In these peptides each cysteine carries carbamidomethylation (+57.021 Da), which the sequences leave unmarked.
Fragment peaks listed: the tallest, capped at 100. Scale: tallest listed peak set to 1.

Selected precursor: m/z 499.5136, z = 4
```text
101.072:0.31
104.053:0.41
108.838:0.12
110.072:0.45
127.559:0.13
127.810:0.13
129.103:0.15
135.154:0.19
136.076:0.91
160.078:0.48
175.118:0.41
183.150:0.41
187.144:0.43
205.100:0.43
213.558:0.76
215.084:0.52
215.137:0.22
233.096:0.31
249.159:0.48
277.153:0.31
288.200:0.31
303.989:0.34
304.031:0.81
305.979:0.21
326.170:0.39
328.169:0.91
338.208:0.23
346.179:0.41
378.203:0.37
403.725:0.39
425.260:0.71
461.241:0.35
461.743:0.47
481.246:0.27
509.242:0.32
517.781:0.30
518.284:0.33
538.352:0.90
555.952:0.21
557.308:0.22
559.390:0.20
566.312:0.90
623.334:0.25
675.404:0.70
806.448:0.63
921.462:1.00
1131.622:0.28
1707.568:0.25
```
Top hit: MTLYIQNPLDMHLHLR - 99%
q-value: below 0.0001
Protein match: Dihydroorotase (pyrC_2, A0AAI8QGB6)
Taxon: Helicobacter cinaedi
Precursor neutral mass: 1994.025 Da
Order taken from the database: M1-T2, I5-Q6
Identified fragments:
imm. Q: 101.072
imm. M: 104.053
imm. H: 110.072
imm. Y: 136.076
y1: 175.118
internal-TL-CO: 187.144
a2: 205.100
b2-H2O: 215.084
internal-TL: 215.137
b2: 233.096
internal-LY-CO: 249.159
internal-LY: 277.153
y2: 288.200
internal-PLD: 326.170
b3-H2O: 328.169
y5²⁺: 338.208
b3: 346.179
internal-TLY: 378.203
y6²⁺: 403.725
y3: 425.260
y7²⁺: 461.241
a4: 481.246
b4: 509.242
y8²⁺: 517.781
y8²⁺ 13C: 518.284
y4: 538.352
y9-H2O²⁺: 557.308
y9²⁺: 566.312
y10²⁺: 623.334
y5: 675.404
y6: 806.448
y7: 921.462
y9: 1131.622

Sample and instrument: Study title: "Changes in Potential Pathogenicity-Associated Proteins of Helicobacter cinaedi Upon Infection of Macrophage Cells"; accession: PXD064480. The sample originates from Helicobacter cinaedi CCUG 18818 = ATCC BAA-847. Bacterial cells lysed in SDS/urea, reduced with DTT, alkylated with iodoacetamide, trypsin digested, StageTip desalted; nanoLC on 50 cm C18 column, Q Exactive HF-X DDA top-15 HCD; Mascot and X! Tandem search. Conditions of this sample: strain: ATCC BAA-847. The proteins underwent trypsin digestion.